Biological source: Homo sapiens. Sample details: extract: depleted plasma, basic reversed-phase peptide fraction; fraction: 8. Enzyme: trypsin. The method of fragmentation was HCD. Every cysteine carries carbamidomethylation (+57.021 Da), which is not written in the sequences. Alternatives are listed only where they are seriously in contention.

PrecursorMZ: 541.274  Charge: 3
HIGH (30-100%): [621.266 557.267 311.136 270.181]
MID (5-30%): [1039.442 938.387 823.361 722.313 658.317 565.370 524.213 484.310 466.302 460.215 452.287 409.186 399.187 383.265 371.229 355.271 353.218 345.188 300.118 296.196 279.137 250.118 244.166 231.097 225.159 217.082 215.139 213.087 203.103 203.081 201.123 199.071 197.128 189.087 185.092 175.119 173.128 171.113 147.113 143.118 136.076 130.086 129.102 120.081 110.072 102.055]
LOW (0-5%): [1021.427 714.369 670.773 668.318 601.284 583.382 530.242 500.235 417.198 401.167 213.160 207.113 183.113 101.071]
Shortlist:
1. LGVLTVTDTTPDSM[Oxidation]R (very high, 99%)
Elemental formula: C67H116N18O26S
Theoretical neutral mass: 1620.8029 Da
Intensity explained: 61%
Residues whose order the peaks leave open: L1-G2, S13-M14
Ions assigned: {"a2": 143.118, "b2": 171.113, "y1": 175.119, "b3": 270.181, "y5-CH4SO(2+)": 279.137, "internal PDS": 300.118, "y5(2+)": 311.136, "y3-CH4SO": 345.188, "a4": 355.271, "internal GVLT": 371.229, "b4": 383.265, "internal TPDS": 401.167, "y3": 409.186, "internal TVTD": 417.198, "y4-CH4SO": 460.215, "b5-H2O": 466.302, "b5": 484.310, "y4": 524.213, "y5-CH4SO": 557.267, "b6-H2O": 565.370, "b6": 583.382, "y5": 621.266, "y6-CH4SO": 658.317, "y6": 722.313, "y7": 823.361, "y8": 938.387, "y9-H2O": 1021.427, "y9": 1039.442}